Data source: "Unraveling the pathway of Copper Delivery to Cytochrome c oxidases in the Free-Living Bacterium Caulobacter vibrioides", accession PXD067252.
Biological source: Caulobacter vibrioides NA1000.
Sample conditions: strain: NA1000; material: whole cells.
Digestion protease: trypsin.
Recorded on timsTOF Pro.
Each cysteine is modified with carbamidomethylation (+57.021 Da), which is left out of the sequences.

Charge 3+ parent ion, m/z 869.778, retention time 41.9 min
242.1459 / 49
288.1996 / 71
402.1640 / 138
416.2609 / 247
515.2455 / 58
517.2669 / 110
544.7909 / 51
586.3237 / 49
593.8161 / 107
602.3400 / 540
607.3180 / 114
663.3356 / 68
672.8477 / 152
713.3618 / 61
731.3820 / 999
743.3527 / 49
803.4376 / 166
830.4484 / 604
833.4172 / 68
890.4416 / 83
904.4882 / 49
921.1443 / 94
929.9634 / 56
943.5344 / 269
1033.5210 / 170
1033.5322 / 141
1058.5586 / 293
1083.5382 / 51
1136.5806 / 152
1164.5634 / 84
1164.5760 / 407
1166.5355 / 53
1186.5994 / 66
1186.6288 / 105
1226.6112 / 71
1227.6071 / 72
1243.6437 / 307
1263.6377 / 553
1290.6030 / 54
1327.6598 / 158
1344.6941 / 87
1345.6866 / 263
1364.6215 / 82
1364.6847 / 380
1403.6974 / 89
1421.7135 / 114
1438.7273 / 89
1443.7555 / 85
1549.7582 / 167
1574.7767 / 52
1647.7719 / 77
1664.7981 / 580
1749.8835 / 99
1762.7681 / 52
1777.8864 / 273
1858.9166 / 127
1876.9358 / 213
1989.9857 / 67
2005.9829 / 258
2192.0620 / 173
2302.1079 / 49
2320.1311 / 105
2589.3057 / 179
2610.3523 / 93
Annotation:
y2+ 288.1996
y3+ 416.2609
y4+ 602.3400
y5+ 731.3820
y6+ 830.4484
y7+ 943.5344
y8+ 1058.5586
y9+ 1186.6288
y9++ 593.8161
y10+ 1243.6437
y11+ 1344.6941
y11++ 672.8477
y12+ 1443.7555
y13+ 1574.7767
b2+ 242.1459
b5+ 607.3180
b7+ 803.4376
b8+ 904.4882
b9+ 1033.5322
b9++ 517.2669
b10+ 1164.5760
b11+ 1263.6377
b12+ 1364.6847
b13+ 1421.7135
b14+ 1549.7582
b15+ 1664.7981
b16+ 1777.8864
b17+ 1876.9358
b18+ 2005.9829
b19+ 2192.0620
b20+ 2320.1311
y5-H2O+ 713.3618
y10-NH3+ 1226.6112
y11-NH3+ 1327.6598
b13-H2O+ 1403.6974
b15-NH3+ 1647.7719
b17-H2O+ 1858.9166
b17-H2O++ 929.9634
b20-H2O+ 2302.1079
a10+ 1136.5806
a16+ 1749.8835
internal-TGQD 402.1640
y10-NH3+ isotope 1227.6071
Candidate: LQVEHPVTEMVTGQDLVEWQLR
Certainty: secure
Intensity explained: 83%
Bonds covered: 16 of 21
Protein: Methylcrotonyl-CoA carboxylase biotin-containing subunit (CCNA_02250, A0A0H3C9X8)
Protein positions: 298-319
Protein's organism: Caulobacter vibrioides
Order taken from the database: L1-Q2, V3-H5, P6-V7, L21-R22